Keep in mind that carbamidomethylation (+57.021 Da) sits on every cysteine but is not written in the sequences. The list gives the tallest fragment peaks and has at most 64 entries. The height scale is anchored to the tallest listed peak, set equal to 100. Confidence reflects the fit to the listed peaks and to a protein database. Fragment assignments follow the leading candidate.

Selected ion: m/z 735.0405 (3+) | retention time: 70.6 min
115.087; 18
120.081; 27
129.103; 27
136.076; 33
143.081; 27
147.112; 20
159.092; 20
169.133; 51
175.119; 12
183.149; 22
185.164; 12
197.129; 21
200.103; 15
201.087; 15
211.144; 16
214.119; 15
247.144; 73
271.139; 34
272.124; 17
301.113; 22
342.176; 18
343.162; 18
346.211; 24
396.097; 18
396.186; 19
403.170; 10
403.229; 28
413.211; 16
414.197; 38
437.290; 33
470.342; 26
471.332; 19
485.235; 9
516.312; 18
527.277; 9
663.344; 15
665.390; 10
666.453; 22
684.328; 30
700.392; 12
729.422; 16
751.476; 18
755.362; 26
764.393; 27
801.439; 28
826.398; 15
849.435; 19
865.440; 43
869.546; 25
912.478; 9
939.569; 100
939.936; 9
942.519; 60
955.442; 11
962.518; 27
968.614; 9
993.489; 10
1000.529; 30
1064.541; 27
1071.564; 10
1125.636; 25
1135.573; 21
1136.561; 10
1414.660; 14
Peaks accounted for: 147.11 = y1 | 346.21 = y3 | 403.23 = y4 | 516.31 = y5 | 663.34 = y6 | 764.39 = y7 | 865.44 = y8 | 993.49 = y9 | 1064.54 = y10 | 1135.57 = y11 | 143.08 = b2 | 271.14 = b3 | 342.18 = b4 | 413.21 = b5 | 684.33 = b8 | 755.36 = b9 | 826.40 = b10 | 955.44 = b11 | 129.10 = y1-H2O | 700.39 = y7-CH4SO | 801.44 = y8-CH4SO | 396.19 = b5-NH3 | 115.09 = a2 | 214.12 = internal AAA | 272.12 = internal AAE | 343.16 = internal AAAE
Matches:
1) AAQAAAEAAAELAAQTTM(+15.99)LGQAK, 0.99
Formula: C91H155N27O34S; Calculated monoisotopic mass: 2202.0950 Da; Share of listed intensity explained: 38%; Taxon: Apis mellifera; Precursor neutral mass: 2202.100 Da

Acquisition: Organism of origin: Apis mellifera. Digestion enzyme: trypsin. MS instrument: Q Exactive.